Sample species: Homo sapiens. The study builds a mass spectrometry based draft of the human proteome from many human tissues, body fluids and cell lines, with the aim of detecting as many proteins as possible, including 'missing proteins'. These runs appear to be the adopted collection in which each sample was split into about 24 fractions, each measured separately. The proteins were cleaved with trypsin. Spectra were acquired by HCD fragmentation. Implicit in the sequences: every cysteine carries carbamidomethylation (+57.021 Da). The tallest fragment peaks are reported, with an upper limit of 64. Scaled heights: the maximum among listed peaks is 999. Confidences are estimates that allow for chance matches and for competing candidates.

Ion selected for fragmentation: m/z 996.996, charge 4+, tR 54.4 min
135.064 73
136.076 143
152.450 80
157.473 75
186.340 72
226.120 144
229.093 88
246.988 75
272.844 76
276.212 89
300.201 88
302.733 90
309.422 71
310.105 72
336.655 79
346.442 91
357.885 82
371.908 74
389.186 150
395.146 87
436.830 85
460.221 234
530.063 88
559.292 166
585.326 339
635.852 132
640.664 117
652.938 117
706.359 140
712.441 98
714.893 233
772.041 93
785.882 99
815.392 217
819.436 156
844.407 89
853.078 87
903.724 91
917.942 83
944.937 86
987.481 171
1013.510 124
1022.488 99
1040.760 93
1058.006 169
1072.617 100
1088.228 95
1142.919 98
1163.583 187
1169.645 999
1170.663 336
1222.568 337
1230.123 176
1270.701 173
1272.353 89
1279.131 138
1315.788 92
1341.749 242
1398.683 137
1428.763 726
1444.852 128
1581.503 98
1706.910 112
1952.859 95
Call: YPQAVFLEVDVHQCQGTAATNNISATPTFLFFRNK (prob. 90%)
Elemental formula: C180H270N48O53S | Calculated mass: 3983.9629 Da | Explained intensity: 55% | From protein: Thioredoxin-like protein 1 (TXNL1, O43396) | Protein positions: 51-85 | Observed mass: 3983.955 Da
Ions assigned:
135.064 73 none
136.076 143 immonium Y
152.450 80 none
157.473 75 none
186.340 72 none
226.120 144 internal-PQ
229.093 88 internal-NN
246.988 75 none
272.844 76 none
276.212 89 none
300.201 88 none
302.733 90 none
309.422 71 none
310.105 72 none
336.655 79 none
346.442 91 none
357.885 82 none
371.908 74 none
389.186 150 b3
395.146 87 none
436.830 85 none
460.221 234 b4
530.063 88 none
559.292 166 b5
585.326 339 y9^2+
635.852 132 y10^2+
640.664 117 none
652.938 117 none
706.359 140 b6
712.441 98 none
714.893 233 y12^2+
772.041 93 none
785.882 99 none
815.392 217 none
819.436 156 b7
844.407 89 none
853.078 87 none
903.724 91 none
917.942 83 none
944.937 86 none
987.481 171 none
1013.510 124 none
1022.488 99 b18^2+
1040.760 93 none
1058.006 169 b19^2+
1072.617 100 none
1088.228 95 none
1142.919 98 y30^3+
1163.583 187 none
1169.645 999 y9
1170.663 336 none
1222.568 337 b22^2+
1230.123 176 y22^2+
1270.701 173 y10
1272.353 89 none
1279.131 138 b23^2+
1315.788 92 none
1341.749 242 y11
1398.683 137 b12
1428.763 726 y12
1444.852 128 none
1581.503 98 none
1706.910 112 none
1952.859 95 none